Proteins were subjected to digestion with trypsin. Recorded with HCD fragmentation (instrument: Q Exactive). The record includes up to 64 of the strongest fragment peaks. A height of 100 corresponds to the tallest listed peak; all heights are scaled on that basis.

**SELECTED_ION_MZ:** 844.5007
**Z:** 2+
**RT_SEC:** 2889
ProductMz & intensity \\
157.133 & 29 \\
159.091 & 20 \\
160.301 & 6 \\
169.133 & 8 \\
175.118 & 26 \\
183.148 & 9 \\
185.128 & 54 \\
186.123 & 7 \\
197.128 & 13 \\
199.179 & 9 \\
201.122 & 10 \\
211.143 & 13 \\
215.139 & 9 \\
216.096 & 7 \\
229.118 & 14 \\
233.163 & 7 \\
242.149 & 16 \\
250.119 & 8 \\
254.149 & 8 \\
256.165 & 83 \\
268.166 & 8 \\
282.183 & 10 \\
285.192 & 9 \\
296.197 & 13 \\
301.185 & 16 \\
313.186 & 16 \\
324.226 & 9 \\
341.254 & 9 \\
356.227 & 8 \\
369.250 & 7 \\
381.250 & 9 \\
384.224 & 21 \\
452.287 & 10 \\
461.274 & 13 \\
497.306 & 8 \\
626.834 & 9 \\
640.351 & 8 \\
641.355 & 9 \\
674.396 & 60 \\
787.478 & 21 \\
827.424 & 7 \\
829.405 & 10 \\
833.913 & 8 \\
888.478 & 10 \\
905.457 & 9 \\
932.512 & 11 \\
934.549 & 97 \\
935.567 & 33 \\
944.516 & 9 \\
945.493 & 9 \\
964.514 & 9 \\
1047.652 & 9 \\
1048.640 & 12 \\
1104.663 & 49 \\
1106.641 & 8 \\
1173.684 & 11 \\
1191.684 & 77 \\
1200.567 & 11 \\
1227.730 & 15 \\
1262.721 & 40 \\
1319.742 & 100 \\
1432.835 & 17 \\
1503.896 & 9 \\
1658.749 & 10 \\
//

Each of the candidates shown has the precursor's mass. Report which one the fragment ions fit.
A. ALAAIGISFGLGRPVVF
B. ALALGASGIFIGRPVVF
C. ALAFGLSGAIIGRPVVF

Option B.

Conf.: confident
Peaks accounted for:
mz,ion
461.274,y4
674.396,y6
787.478,y7
934.549,y8
1104.663,y10
1191.684,y11
1262.721,y12
1319.742,y13
1432.835,y14
185.128,b2
256.165,b3
369.250,b4
497.306,b6
641.355,b8
1227.730,b13
1173.684,y11-H2O
157.133,a2
341.254,a4
169.133,int PV-CO
197.128,int PV
216.096,int GAS
242.149,int ALG
296.197,int PVV
313.186,int ALGA